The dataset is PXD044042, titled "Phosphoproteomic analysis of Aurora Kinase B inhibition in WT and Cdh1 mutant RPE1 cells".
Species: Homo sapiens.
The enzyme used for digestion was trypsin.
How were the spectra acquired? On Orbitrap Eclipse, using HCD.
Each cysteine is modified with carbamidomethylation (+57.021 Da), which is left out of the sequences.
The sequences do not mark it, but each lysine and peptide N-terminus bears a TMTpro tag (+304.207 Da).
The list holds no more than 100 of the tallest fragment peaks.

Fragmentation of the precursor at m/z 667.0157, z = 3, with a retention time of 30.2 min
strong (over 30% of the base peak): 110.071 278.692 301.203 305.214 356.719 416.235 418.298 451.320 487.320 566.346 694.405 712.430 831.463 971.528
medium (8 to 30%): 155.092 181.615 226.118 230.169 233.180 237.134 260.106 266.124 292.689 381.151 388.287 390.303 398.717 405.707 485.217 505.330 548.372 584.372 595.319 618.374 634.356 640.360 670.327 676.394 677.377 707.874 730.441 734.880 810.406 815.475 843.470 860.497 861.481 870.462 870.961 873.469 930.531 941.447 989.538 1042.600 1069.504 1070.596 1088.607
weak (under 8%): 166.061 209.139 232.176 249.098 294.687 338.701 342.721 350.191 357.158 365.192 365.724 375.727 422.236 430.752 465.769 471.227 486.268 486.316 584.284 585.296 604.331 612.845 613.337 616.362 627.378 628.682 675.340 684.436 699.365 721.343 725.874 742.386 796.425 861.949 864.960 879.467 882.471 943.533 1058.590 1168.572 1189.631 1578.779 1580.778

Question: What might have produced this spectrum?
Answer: LS[Phospho]PQMQVHQDK [confident]

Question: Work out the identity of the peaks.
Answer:
487.320 b2-H3PO4
566.346 y2
694.405 y3
451.320 y1
831.463 y4
110.071 imm H
416.235 y4 2+
712.430 b4-H3PO4
971.528 b6-H3PO4
305.214 tag ion
418.298 b1
810.406 b4
677.377 y3-NH3
843.470 b5-H3PO4
1070.596 b7-H3PO4
707.874 y9 2+
930.531 y5
266.124 HQ internal
226.118 PQ internal
634.356 precursor-H3PO4 3+
390.303 a1
485.217 PQMQ internal
941.447 b5
584.372 b3-H3PO4
260.106 QM internal
676.394 y3-H2O
237.134 VH internal
381.151 HQD internal
595.319 y7 2+
1069.504 b6
1189.631 y7
209.139 VH-CO internal
1058.590 y6
365.192 QVH internal
584.284 PQMQV internal
357.158 PQM internal
585.296 b2
699.365 y9-NH3 2+
604.331 b8-H3PO4 2+
465.769 y5 2+
725.874 b10-H3PO4 2+
721.343 PQMQVH internal
1168.572 b7
338.701 y3-H2O 2+
742.386 y10-H3PO4 2+

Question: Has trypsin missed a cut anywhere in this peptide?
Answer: No missed cleavages.

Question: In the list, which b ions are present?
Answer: b1, b2, b4, b5, b6 and b7.